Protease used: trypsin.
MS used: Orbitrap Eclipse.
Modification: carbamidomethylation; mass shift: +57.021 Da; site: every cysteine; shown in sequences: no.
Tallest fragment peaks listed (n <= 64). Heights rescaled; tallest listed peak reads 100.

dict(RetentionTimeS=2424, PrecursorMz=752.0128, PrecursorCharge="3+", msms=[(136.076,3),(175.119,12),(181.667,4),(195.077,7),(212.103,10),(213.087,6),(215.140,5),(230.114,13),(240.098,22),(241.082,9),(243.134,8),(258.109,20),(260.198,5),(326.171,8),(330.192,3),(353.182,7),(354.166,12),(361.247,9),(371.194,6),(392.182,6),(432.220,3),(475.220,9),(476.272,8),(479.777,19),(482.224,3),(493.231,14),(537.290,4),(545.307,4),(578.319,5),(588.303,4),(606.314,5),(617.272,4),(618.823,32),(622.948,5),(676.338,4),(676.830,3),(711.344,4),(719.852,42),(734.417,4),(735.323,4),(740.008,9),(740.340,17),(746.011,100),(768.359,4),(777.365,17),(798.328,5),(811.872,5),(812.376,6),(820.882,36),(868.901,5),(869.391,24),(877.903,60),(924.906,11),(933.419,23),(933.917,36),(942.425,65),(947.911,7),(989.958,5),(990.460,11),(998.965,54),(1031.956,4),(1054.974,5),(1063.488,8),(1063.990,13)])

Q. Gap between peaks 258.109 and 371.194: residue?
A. Measured gap 113.085 versus residue mass 113.084: a match to leucine or isoleucine (L/I).

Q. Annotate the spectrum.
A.
175.119 → y1
432.220 → y3
545.307 → y4
479.777 → y7++
537.290 → y8++
618.823 → y9++
676.338 → y10++
719.852 → y11++
777.365 → y12++
820.882 → y13++
877.903 → y14++
942.425 → y15++
998.965 → y16++
1063.488 → y17++
258.109 → b2
371.194 → b3
711.344 → y11-NH3++
768.359 → y12-H2O++
811.872 → y13-H2O++
812.376 → y13-NH3++
868.901 → y14-H2O++
869.391 → y14-NH3++
933.419 → y15-H2O++
933.917 → y15-NH3++
989.958 → y16-H2O++
990.460 → y16-NH3++
1054.974 → y17-NH3++
240.098 → b2-H2O
241.082 → b2-NH3
353.182 → b3-H2O
354.166 → b3-NH3
482.224 → b4-H2O
798.328 → b7-H2O
1031.956 → b17-NH3++
230.114 → a2
746.011 → precursor-H2O+++
215.140 → internal EI-CO
243.134 → internal EI
136.076 → Imm-Y
1063.990 → y17++ isotope

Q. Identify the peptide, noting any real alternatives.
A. QEIENSDSDYDREKLQER (almost certain)

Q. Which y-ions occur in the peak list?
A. y1, y3, y4, y7, y8, y9, y10, y11, y12, y13, y14, y15, y16 and y17.

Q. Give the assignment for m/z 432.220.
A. The annotation at m/z 432.220 is y3, which stands for the last 3 residues (QER), charge 1+.

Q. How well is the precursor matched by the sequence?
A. The calculated m/z comes out at 752.0121, for an error of +0.9 ppm.

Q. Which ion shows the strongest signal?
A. The annotation at m/z 746.011 is precursor-H2O+++, which stands for the whole peptide after loss of water.